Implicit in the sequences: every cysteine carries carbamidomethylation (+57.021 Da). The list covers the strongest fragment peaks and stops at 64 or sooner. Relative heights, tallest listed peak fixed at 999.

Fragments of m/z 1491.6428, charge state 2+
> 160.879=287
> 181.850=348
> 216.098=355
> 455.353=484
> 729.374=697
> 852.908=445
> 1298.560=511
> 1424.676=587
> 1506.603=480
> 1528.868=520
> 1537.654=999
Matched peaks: 729.37 y6, 1537.65 y12, 216.10 b2 +SQ
Peptide call: SQMYSTDYDQILPDCYSWPEEVQK
Certainty: 0.60
Also possible: none close

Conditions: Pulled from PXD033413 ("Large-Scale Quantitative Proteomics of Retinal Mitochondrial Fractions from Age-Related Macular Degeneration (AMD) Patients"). Organism(s): Homo sapiens. The sample: material: retinal pigment epithelium, organelle-enriched fraction; clinical group: early AMD (Minnesota Grading System stage 2). Digest: trypsin. The data come from Orbitrap Fusion Lumos.